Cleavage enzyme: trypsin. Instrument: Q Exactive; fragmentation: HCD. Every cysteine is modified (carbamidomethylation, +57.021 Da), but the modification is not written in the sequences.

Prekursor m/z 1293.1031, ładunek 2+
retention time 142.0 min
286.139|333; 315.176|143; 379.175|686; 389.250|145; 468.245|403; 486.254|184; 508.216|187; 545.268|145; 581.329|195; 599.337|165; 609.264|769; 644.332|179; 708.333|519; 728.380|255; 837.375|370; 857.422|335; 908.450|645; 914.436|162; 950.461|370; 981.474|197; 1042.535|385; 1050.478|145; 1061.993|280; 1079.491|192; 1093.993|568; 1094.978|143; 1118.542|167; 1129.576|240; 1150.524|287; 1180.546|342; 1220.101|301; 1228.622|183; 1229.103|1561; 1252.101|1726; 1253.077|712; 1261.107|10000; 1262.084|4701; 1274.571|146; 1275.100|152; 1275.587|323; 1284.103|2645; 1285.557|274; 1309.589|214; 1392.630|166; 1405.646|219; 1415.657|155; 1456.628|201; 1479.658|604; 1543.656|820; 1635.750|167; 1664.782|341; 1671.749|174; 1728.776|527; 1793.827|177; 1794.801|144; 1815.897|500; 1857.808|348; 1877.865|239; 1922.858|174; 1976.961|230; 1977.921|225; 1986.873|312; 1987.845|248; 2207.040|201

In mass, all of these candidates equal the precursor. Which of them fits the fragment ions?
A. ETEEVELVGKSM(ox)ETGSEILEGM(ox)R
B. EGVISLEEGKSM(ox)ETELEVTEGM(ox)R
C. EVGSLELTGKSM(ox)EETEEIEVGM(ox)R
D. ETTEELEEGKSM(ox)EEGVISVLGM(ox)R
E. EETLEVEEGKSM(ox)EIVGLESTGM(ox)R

Select B (EGVISLEEGKSM(ox)ETELEVTEGM(ox)R). Matched b and y fragment ions: 5 for A, 30 for B, 9 for C, 2 for D and 2 for E.

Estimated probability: 99%
Matched peaks: y3 379.175, y4 508.216, y5 609.264, y6 708.333, y7 837.375, y8 950.461, y9 1079.491, y10 1180.546, y11 1309.589, y12 1456.628, y13 1543.656, y14 1671.749, y15 1728.776, y16 1857.808, y17 1986.873, y18++ 1050.478, y19++ 1093.993, y20++ 1150.524, b3 286.139, b5 486.254, b6 599.337, b7 728.380, b8 857.422, b9 914.436, b10 1042.535, b11 1129.576, b13 1405.646, b15 1635.750, b17 1877.865, b20 2207.040, y3-CH4SO 315.176, y5-CH4SO 545.268, y6-CH4SO 644.332, y12-CH4SO 1392.630, y13-CH4SO 1479.658, y15-CH4SO 1664.782, y16-CH4SO 1793.827, y17-CH4SO 1922.858, y19-CH4SO++ 1061.993, b5-H2O 468.245, b6-H2O 581.329, p-CH4SO++ 1261.107, p-H2O++ 1284.103